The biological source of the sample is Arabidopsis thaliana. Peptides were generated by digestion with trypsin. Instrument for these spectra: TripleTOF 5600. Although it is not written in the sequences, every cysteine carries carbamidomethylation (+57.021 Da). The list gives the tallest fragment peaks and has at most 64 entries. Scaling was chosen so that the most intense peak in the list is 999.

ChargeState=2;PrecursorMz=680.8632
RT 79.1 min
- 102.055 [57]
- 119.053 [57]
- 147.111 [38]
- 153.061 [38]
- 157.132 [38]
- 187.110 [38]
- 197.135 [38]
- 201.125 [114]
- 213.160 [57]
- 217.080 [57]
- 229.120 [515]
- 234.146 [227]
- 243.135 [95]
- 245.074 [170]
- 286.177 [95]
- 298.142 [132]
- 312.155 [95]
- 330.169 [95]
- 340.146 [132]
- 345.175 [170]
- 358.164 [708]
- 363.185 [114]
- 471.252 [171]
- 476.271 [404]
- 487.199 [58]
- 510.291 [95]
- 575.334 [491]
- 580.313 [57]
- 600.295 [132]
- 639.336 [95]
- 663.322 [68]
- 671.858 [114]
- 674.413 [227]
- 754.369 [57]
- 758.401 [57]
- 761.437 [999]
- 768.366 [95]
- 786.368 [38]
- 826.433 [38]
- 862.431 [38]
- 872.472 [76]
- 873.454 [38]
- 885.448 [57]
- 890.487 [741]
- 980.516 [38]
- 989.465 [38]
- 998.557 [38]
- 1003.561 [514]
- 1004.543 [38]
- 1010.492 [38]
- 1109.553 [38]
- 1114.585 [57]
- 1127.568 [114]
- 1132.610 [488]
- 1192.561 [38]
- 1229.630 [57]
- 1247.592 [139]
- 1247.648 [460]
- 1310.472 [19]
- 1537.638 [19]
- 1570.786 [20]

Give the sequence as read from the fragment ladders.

Precursor at m/z 680.8632 and 2+, hence neutral mass 1359.712 Da.

From a start of water plus a proton (19.018), the y ions read from the C-terminal end:
y1 147.111: +128.093 = K
y2 234.146: +87.035 = S
y3 363.185: +129.039 = E
y4 476.271: +113.086 = L/I
y5 575.334: +99.063 = V
y6 674.413: +99.079 = V
y7 761.437: +87.024 = S
y8 890.487: +129.050 = E
y9 1003.561: +113.074 = L/I
y10 1132.610: +129.049 = E
y11 1247.648: +115.038 = D
Difference between MH+ and the last y ion: 113.07 = L/I

Take a proton (1.007) as the start and read the b series from the N-terminus:
b2 229.120: +228.113 = tentatively D + L/I, or E + V, or M + P, order unknown
b3 358.164: +129.044 = E
b4 471.252: +113.088 = L/I
b5 600.295: +129.043 = E
b? 885.448: +285.153 = tentatively E + R, or V + W, order unknown
b? 1127.568: +242.120 = tentatively E + L/I, or K + N, or N + Q, order unknown
Delta (MH+ - H2O - last b): 215.14 = tentatively K + S, order unknown

IDELESVVLESK matches; calculated mass 1359.713 Da. Note that the steps do not separate L from I.

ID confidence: secure
Fragment ions: 102.055 -> immonium E; 147.111 -> y1; 187.110 -> int SV; 201.125 -> a2; 213.160 -> int VL; 229.120 -> b2; 234.146 -> y2; 243.135 -> int EL; 286.177 -> int SVV; 330.169 -> a3; 340.146 -> b3-H2O; 345.175 -> y3-H2O; 358.164 -> b3; 363.185 -> y3; 471.252 -> b4; 476.271 -> y4; 575.334 -> y5; 600.295 -> b5; 671.858 -> precursor-H2O++; 674.413 -> y6; 761.437 -> y7; 768.366 -> b7-H2O; 872.472 -> y8-H2O; 873.454 -> y8-NH3; 885.448 -> b8; 890.487 -> y8; 980.516 -> b9-H2O; 998.557 -> b9; 1003.561 -> y9; 1109.553 -> b10-H2O; 1114.585 -> y10-H2O; 1127.568 -> b10; 1132.610 -> y10; 1229.630 -> y11-H2O; 1247.648 -> y11